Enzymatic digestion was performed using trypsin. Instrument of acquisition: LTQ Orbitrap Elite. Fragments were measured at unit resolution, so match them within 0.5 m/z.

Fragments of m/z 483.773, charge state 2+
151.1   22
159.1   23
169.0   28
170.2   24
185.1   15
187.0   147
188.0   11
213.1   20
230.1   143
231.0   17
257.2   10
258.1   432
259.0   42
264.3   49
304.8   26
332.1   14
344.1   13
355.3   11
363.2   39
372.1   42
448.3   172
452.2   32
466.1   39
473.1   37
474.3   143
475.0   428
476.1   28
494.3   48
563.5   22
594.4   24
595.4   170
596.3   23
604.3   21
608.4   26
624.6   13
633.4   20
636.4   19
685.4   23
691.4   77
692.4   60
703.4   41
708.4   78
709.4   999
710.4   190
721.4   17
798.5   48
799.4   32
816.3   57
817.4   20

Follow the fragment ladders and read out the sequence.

Taking the precursor at m/z 483.773 with its charge of 2+, we get a neutral mass of 965.531 Da.

y ladder, read from the C-terminal end, beginning with water plus a proton (19.018):
y 151.1: +132.1 = residues left unassigned
y 264.3: +113.2 = L/I
y 363.2: +98.9 = V
y 494.3: +131.1 = M
y 595.4: +101.1 = T
y 709.4: +114.0 = N
From the end of the y ladder to the whole peptide (MH+): 257.1 = a gap (could be A + W, or E + K/Q, or R + T, in either order)

b series, N-terminal residue first, counted from a proton (1.007):
b2 258.1: +257.1 = a gap (could be A + W, or E + K/Q, or R + T, in either order)
b3 372.1: +114.0 = N
b4 473.1: +101.0 = T
b5 604.3: +131.2 = M
b6 703.4: +99.1 = V
b7 816.3: +112.9 = L/I
Remainder from the last b ion to MH+ minus water: 132.2 = residues left unassigned

Sequence with mass gaps: <gap 257.1>NTMVL<gap 132.1>. L is written for L/I.

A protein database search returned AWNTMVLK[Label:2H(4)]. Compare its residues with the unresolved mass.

257.1 Da is AW, whose residues add up to 257.116.
132.1 Da is K[Label:2H(4)], whose residues add up to 132.120.
The whole peptide comes to 965.531 Da, against 965.531 measured.

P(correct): 0.99
Identified fragments:
- 709.4: y_6
- 258.1: b_2
- 475.0: precursor-H2O++
- 710.4: y_6 M+1
- 448.3: y_7++
- 595.4: y_5
- 230.1: a_2
- 691.4: y_6-H2O
- 816.3: b_7
- 264.3: y_2
- 494.3: y_4
- 798.5: b_7-H2O
- 372.1: b_3
- 703.4: b_6
- 363.2: y_3
- 473.1: b_4
- 685.4: b_6-H2O
- 159.1: immonium W
- 596.3: y_5 M+1
- 151.1: y_1
- 604.3: b_5
- 817.4: b_7 M+1
- 344.1: a_3